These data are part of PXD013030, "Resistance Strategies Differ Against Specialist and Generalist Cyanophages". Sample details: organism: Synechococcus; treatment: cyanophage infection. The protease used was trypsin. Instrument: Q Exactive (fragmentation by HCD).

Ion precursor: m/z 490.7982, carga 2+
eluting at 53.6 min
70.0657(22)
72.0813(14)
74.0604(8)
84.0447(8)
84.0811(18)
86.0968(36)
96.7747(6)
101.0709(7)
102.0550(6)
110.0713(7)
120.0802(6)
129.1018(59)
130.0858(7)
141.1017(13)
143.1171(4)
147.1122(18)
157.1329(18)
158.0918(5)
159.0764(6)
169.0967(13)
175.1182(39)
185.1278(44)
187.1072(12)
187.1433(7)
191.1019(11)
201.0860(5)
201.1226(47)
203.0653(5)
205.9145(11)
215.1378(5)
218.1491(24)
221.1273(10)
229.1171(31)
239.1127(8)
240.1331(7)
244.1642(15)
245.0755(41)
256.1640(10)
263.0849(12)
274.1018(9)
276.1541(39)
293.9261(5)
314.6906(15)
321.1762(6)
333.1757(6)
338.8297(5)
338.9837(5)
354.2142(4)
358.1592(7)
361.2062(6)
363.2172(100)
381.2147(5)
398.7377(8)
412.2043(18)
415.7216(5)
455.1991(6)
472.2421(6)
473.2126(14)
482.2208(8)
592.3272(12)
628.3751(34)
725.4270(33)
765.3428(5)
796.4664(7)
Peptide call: LAAPPAAK[Carbamidomethyl]GK
Posterior probability: 35%
Neutral mass: 979.582 Da
Peak assignments: y7 2+ at 363.2172, y1-H2O at 129.1018, b2 at 185.1278, imm(L/I) at 86.0968, y6 at 628.3751, y7 at 725.4270, imm(P) at 70.0657, imm(K-NH3) at 84.0811, a2 at 157.1329, y1 at 147.1122, y6 2+ at 314.6906, y2-NH3 at 187.1072, b3 at 256.1640, y8 2+ at 398.7377, y8 at 796.4664, internal AAP at 240.1331, y1-NH3 at 130.0858